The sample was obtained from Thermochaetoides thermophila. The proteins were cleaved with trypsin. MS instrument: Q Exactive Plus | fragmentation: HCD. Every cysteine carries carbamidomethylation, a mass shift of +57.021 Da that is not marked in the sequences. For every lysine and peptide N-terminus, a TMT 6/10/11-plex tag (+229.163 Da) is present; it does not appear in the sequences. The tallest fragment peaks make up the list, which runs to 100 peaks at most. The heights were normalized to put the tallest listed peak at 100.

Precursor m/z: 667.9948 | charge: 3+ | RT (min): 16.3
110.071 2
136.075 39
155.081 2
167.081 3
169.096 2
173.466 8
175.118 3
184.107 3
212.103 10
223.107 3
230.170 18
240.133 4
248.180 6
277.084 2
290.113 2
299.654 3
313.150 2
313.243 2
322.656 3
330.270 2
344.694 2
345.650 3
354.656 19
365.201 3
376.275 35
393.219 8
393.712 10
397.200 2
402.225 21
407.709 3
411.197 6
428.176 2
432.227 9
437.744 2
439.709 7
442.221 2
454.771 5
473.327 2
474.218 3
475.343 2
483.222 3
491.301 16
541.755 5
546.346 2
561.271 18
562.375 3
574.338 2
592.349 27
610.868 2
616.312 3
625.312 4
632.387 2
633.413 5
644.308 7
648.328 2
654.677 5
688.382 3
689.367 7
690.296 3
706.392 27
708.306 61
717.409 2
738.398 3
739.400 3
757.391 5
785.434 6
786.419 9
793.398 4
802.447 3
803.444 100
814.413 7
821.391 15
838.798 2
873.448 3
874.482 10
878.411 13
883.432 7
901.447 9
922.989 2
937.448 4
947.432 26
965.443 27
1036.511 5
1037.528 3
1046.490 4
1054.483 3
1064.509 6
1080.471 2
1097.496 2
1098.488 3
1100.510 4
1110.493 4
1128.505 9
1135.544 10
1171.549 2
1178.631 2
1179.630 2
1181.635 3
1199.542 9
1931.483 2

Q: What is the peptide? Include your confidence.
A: SDEM(ox)IGSYAPNTDK (0.99)

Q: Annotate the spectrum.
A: imm Y at 136.075; int(AP) at 169.096; int(PN-CO) at 184.107; int(PN) at 212.103; whole tag at 230.170; int(EM(ox)) at 277.084; int(PNT) at 313.150; y4-H2O++ at 344.694; y1 at 376.275; y5-H2O++ at 393.219; y5-NH3++ at 393.712; y5++ at 402.225; int(PNTD) at 428.176; b2 at 432.227; y6++ at 437.744; y2 at 491.301; b3 at 561.271; y3-H2O at 574.338; y3 at 592.349; b4-CH4SO at 644.308; y4-H2O at 688.382; y4-NH3 at 689.367; b4-H2O at 690.296; y4 at 706.392; b4 at 708.306; b5-CH4SO at 757.391; y5-H2O at 785.434; y5-NH3 at 786.419; a5 at 793.398; y5 at 803.444; b6-CH4SO at 814.413; b5 at 821.391; y6 at 874.482; b6 at 878.411; b7-CH4SO at 901.447; a7 at 937.448; b7-H2O at 947.432; b7 at 965.443; b8-CH4SO at 1064.509; a8 at 1100.510; b8-H2O at 1110.493; b8 at 1128.505; b9-CH4SO at 1135.544; a9 at 1171.549; b9 at 1199.542